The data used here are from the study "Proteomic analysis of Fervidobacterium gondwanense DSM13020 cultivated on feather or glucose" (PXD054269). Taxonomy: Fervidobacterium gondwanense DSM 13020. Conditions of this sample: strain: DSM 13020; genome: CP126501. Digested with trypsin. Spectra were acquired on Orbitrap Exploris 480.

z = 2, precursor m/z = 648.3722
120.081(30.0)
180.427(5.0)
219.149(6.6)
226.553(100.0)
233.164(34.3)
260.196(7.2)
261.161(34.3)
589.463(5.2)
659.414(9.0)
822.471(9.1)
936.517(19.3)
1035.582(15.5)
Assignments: 120.081 (Imm-F); 233.164 (a2); 260.196 (y2); 261.161 (b2); 659.414 (y6); 822.471 (y7); 936.517 (y8); 1035.582 (y9)
Candidate sequences:
* LFVNYSQAILK (99%)
Mods: none | Formula: C62H98N14O16 | Theoretical neutral mass: 1294.7285 Da | Mass error: +1.0 ppm | Explained intensity: 58% | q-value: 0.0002 | From protein: Aminopeptidase (SAMN02745226_01579, A0A1M7T615) | Position in protein: 5-15 | Neutral mass: 1294.730 Da | Residues whose order the peaks leave open: L1-F2, S6-I9, L10-K11